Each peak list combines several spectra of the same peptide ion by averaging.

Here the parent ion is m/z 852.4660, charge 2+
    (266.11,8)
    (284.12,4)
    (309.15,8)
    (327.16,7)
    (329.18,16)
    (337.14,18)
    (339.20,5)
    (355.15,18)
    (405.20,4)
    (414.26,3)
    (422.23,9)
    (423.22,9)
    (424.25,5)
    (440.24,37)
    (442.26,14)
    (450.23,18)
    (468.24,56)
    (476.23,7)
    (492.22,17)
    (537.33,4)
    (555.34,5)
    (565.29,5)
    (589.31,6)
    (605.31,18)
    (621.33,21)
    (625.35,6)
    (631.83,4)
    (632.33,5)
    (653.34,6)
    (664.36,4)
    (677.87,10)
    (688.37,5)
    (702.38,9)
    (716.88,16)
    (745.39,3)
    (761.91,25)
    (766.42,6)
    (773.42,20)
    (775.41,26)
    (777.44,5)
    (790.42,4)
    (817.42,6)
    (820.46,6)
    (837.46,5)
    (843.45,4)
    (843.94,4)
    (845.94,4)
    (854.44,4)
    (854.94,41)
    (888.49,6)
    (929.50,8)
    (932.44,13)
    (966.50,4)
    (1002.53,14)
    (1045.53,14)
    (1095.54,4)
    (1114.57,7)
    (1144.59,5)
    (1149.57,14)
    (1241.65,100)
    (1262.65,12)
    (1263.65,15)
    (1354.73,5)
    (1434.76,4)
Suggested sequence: SAIGILM(+15.99)NLGLIEESK [70%]; alternatively SALGILM(+15.99)NLGLIEESK [25%]
Fragment assignments for the leading candidate: 492.22: y4 | 605.31: y5 | 775.41: y7 | 888.49: y8 | 1002.53: y9 | 1149.57: y10 | 1262.65: y11 | 631.83: y11++ | 688.37: y12++ | 716.88: y13++ | 773.42: y14++ | 329.18: b4 | 442.26: b5 | 555.34: b6 | 702.38: b7 | 929.50: b9 | 424.25: b5-H2O | 537.33: b6-H2O | 414.26: a5 | 820.46: parent-CH4SO++ | 843.45: parent-H2O++ | 843.94: parent-NH3++ | 632.33: y11++ isotope | 1263.65: y11 isotope

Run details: Organism of origin: Zea mays. Fragmentation by CID.